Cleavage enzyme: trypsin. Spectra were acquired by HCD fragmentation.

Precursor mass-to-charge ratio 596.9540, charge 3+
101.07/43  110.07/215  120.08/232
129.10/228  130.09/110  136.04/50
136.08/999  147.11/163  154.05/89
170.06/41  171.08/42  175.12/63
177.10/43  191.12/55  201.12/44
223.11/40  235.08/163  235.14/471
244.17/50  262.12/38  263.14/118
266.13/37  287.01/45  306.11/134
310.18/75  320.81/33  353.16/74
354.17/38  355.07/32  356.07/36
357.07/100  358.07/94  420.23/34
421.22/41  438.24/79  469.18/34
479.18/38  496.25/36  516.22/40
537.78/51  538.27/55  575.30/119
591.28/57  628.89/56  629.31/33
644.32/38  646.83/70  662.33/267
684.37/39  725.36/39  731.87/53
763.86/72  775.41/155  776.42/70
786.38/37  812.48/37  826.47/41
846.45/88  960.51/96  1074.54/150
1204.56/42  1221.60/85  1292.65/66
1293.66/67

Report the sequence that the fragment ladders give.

With m/z 596.9540 and charge 3+, the precursor has a neutral mass of 1787.840 Da.

Beginning at water plus a proton (19.018), read the y ions from the C-terminus:
y1 147.11: +128.09 = K
y2 310.18: +163.07 = Y
y3 438.24: +128.06 = Q
y4 575.30: +137.06 = H
y5 662.33: +87.03 = S
y6 775.41: +113.08 = L/I
y7 846.45: +71.04 = A
y8 960.51: +114.06 = N
y9 1074.54: +114.03 = N
y10 1221.60: +147.06 = F
y11 1292.65: +71.05 = A
Final y -> MH+: 496.20 = an open gap

Combined: {496.20}AFNNALSHQYK. These steps give only the mass of each gap. Each L may be isoleucine.

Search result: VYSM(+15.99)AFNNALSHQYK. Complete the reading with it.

Gap 496.20 -> VYSM(+15.99) (496.199)
The peptide's calculated mass is 1787.830 Da.

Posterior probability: 99%
Fragment ions: 101.07 [immonium Q], 110.07 [immonium H], 120.08 [immonium F], 129.10 [y1-H2O+], 130.09 [y1-NH3+], 136.08 [immonium Y], 147.11 [y1+], 201.12 [int(LS)], 235.08 [int(SM(+15.99))], 235.14 [a2+], 262.12 [int(FN)], 263.14 [b2+], 266.13 [int(HQ)], 306.11 [int(SM(+15.99)A)], 310.18 [y2+], 353.16 [int(SHQ)], 420.23 [y3-H2O+], 438.24 [y3+], 469.18 [int(YSM(+15.99)A)], 537.78 [y9++], 575.30 [y4+], 591.28 [prec-NH3+++], 644.32 [y5-H2O+], 646.83 [y11++], 662.33 [y5+], 763.86 [y13++], 775.41 [y6+], 846.45 [y7+], 960.51 [y8+], 1074.54 [y9+], 1204.56 [y10-NH3+], 1221.60 [y10+], 1292.65 [y11+], 1293.66 [y11+ iso1]